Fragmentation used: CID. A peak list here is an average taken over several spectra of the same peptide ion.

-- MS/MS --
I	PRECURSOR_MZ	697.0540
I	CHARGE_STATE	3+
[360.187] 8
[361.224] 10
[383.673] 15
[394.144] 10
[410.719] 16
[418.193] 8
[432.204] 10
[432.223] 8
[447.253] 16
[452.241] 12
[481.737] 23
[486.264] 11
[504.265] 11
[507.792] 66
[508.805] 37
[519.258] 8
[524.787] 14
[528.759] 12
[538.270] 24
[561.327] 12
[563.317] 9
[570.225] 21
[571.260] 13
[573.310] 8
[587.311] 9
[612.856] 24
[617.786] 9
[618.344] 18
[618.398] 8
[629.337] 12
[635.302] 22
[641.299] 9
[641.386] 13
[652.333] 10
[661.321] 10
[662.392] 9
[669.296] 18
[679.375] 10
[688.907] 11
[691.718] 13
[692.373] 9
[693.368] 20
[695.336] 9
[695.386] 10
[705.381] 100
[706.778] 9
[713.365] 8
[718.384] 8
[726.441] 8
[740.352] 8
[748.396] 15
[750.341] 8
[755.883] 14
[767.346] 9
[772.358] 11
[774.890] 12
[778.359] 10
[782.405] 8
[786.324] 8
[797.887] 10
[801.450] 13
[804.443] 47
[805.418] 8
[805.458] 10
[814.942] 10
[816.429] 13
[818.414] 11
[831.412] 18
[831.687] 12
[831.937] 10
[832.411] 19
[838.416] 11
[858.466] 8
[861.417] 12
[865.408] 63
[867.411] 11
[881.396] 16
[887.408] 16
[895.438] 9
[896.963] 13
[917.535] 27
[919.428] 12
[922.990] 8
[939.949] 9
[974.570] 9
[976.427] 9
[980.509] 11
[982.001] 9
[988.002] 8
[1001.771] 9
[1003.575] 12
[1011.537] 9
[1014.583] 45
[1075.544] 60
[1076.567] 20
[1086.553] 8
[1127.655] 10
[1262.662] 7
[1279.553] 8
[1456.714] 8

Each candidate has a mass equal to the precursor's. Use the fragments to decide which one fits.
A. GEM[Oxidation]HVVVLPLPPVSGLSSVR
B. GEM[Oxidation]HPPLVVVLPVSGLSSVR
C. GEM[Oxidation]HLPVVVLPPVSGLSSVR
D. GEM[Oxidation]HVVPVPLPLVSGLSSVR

D = GEM[Oxidation]HVVPVPLPLVSGLSSVR.

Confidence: secure, 99%
Fragment annotation:
361.224,y_3
383.673,b_7²⁺
481.737,b_9²⁺
507.792,y_10²⁺
538.270,b_10²⁺
561.327,y_5
570.225,b_5
612.856,y_12²⁺
618.344,y_6
641.299,a_6
662.392,y_13²⁺
669.296,b_6
705.381,y_7
755.883,b_15-H2O²⁺
801.450,y_16-NH3²⁺
804.443,y_8
805.458,y_8 isotope
865.408,b_8
917.535,y_9
1011.537,b_10-CH4SO
1014.583,y_10
1075.544,b_10
1127.655,y_11